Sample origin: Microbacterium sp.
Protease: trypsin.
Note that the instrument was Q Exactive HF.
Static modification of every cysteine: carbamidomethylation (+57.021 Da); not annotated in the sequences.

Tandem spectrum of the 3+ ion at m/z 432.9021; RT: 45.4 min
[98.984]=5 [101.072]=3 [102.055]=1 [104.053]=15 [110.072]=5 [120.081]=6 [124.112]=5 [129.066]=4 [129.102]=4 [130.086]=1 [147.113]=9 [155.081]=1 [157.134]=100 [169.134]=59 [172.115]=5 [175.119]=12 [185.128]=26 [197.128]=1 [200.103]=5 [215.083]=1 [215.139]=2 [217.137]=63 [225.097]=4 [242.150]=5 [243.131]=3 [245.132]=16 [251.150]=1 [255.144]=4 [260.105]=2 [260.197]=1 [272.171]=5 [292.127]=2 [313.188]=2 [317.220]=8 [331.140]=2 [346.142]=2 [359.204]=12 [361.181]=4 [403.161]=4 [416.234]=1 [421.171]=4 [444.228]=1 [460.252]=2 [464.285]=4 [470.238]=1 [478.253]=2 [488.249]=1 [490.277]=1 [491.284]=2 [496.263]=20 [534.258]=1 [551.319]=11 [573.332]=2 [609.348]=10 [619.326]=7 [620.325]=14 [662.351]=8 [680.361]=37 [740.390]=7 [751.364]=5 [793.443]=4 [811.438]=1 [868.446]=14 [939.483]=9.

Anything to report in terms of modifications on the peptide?
Modifications to report: none.

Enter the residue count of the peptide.
12 amino acid residues.

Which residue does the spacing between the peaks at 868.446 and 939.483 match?
That is a gap of 71.037, so it matches alanine (A) (residue mass 71.037).

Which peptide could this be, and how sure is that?
IMLAGAMIHSPR
Estimated confidence: very strong, 99%

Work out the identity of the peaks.
104.053 imm(M)
110.072 imm(H)
175.119 y1
200.103 internal AGA
217.137 a2
242.150 internal LAG
245.132 b2
255.144 y2-NH3
260.105 internal GAM
272.171 y2
313.188 internal LAGA
359.204 y3
478.253 y4-H2O
496.263 y4
609.348 y5
740.390 y6
868.446 y8
939.483 y9

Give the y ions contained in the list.
y1, y2, y3, y4, y5, y6, y8 and y9.

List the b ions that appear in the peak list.
b2.